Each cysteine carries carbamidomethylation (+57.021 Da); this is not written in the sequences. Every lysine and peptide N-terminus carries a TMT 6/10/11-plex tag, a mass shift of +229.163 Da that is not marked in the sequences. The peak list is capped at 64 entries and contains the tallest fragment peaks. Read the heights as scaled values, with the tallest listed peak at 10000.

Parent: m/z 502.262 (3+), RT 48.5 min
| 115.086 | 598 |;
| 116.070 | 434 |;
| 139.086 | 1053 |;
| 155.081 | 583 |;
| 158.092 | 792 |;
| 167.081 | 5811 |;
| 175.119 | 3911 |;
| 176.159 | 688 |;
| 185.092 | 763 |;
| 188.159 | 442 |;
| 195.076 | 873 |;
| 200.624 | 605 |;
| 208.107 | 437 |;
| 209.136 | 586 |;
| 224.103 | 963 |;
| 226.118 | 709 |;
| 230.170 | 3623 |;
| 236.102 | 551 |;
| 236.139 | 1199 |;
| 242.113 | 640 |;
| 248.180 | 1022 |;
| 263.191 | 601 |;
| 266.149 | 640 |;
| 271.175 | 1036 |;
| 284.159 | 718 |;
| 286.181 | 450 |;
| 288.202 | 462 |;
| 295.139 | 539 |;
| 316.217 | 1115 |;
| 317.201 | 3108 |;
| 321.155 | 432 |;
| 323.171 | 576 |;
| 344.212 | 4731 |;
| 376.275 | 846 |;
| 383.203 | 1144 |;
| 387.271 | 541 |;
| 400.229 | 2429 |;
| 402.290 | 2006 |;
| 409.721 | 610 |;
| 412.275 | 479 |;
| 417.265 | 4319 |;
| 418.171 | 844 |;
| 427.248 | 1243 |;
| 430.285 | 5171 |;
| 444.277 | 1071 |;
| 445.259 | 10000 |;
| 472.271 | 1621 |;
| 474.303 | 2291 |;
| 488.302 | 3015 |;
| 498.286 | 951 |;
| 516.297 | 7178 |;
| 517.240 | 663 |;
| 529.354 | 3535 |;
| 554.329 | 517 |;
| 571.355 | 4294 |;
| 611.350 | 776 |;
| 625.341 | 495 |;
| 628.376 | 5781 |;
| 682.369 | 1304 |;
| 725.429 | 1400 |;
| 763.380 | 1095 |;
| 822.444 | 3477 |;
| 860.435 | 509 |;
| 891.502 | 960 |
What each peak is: [(175.119, "y1 +R"), (288.202, "y2 +I"), (387.271, "y3 +V"), (474.303, "y4 +S"), (571.355, "y5 +P"), (286.181, "y5²⁺"), (628.376, "y6 +G"), (725.429, "y7 +P"), (344.212, "b1 +N"), (445.259, "b2 +T"), (516.297, "b3 +A"), (158.092, "y1-NH3"), (271.175, "y2-NH3"), (554.329, "y5-NH3"), (611.350, "y6-NH3"), (891.502, "y9-H3PO4"), (427.248, "b2-H2O"), (498.286, "b3-H2O"), (682.369, "b5-H3PO4"), (316.217, "a1"), (417.265, "a2"), (488.302, "a3"), (155.081, "internal PG"), (167.081, "internal PS-H2O"), (185.092, "internal PS"), (224.103, "internal GPS-H2O"), (242.113, "internal GPS"), (266.149, "internal PSV-H2O"), (284.159, "internal PSV"), (230.170, "intact tag")]
Candidates, best first:
#1 NTAPS(+79.97)PGPSVIR	almost certain, 99%
PTMs: phosphorylation on S5
Bonds covered: 10 of 11
From protein: Pleckstrin homology domain-containing family G member 2 (PLEKHG2, Q9H7P9)
Residues: 465-476
Neutral mass: 1503.764 Da

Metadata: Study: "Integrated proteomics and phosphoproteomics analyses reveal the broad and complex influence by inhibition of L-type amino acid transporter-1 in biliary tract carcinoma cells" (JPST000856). Taxon: Homo sapiens. Cells treated with JPH203 for 1 day; proteins digested, TMT-labelled, phosphopeptides enriched by immobilized metal affinity chromatography (IMAC) or whole proteome analysed; fractionated; LC-MS/MS on Q Exactive with MS2-based TMT quantitation. Enzyme used for proteolysis: trypsin. Instrument of acquisition: Q Exactive.